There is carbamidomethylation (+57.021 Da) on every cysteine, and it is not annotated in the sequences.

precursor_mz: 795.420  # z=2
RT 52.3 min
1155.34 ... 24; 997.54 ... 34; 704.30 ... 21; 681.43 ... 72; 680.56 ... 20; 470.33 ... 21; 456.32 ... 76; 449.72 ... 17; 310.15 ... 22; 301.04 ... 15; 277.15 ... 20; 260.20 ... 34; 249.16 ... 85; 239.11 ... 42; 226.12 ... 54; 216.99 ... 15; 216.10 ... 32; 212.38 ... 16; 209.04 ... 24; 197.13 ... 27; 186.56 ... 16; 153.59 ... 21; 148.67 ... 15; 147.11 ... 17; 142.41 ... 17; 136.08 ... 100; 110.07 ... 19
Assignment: YITNTGGAMPQPVLK
Est. probability: 0.90
Elemental formula: C71H116N18O21S; Calculated monoisotopic mass: 1588.8283 Da; Intensity explained: 63%; Backbone bonds with an ion: 6 of 14; Species: Nitrospira moscoviensis; Neutral mass: 1588.825 Da; Stretches of unproven order: Y1-I2, T3-T5, G6-M9, P10-Q11, P12-V13
Ions assigned: 136.08 imm(Y); 147.11 y1+; 197.13 internal PV; 216.10 internal TN; 226.12 internal PQ; 249.16 a2+; 260.20 y2+; 277.15 b2+; 456.32 y4+; 681.43 y6+; 997.54 y10+

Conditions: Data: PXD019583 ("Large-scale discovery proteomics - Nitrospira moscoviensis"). Material from Nitrospira moscoviensis was analysed. Conditions of this sample: run type: fraction series; strain: M-1; genome: NZ_CP011801.1; material: cells; medium: NOB mineral salts medium with nitrite; setting: membrane bioreactor, steady state; extract: soluble protein fraction, high pH reversed-phase fractionated; fraction: high pH fraction 5. enzyme=trypsin. MS used: Q Exactive.